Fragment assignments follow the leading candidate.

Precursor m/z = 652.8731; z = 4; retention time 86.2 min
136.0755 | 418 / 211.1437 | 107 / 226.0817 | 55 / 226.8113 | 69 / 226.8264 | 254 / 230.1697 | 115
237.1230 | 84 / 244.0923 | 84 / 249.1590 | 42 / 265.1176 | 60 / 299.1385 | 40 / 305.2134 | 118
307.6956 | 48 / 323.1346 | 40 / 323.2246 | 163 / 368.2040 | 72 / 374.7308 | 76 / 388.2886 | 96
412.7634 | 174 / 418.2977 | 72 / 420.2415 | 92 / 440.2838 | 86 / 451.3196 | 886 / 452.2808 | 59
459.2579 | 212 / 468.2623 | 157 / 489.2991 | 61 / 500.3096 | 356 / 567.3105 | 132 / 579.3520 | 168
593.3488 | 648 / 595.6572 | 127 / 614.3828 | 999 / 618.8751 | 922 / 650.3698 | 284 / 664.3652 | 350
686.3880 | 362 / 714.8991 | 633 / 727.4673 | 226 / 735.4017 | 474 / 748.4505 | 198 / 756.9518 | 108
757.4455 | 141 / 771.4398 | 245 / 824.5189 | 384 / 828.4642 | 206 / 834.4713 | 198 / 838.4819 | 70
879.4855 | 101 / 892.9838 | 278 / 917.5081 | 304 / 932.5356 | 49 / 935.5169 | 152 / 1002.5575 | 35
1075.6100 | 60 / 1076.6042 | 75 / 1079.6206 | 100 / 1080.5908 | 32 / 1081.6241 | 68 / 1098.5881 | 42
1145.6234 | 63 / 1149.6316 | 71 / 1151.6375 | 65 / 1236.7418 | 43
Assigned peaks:
  136.0755 imm(Y)
  211.1437 int(PL)
  226.0817 int(NE-H2O)
  244.0923 int(NE)
  305.2134 cleaved tag
  307.6956 y2++
  412.7634 y4++
  451.3196 y1
  452.2808 b1
  500.3096 b3++
  567.3105 b2
  593.3488 b4++
  614.3828 y2
  686.3880 b5++
  714.8991 b6++
  727.4673 y3
  771.4398 b7++
  824.5189 y4
  828.4642 b8++
  892.9838 b9++
Proposed sequence: (+304.21)-FDK(+304.21)WWGLNEPLYK(+304.21) (confidence 0.99)
Mass error: -1.5 ppm; Intensity explained: 51%; Cleavages seen: 12 of 12; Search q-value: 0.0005; From protein: ABC-type Dipeptide transport protein, periplasmic (dppA, Q6MQU9); Neutral mass: 2607.463 Da

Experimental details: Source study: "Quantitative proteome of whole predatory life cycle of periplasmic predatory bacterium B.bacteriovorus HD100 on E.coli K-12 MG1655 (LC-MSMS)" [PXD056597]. This one is from Bdellovibrio bacteriovorus HD100. Recorded for this sample: strain: HD100 and K-12 MG1655; material: cell pellet; genotype: wild type; medium: Ca/HEPES buffer. Proteolysis was carried out with trypsin. Data acquired on Orbitrap Fusion Lumos.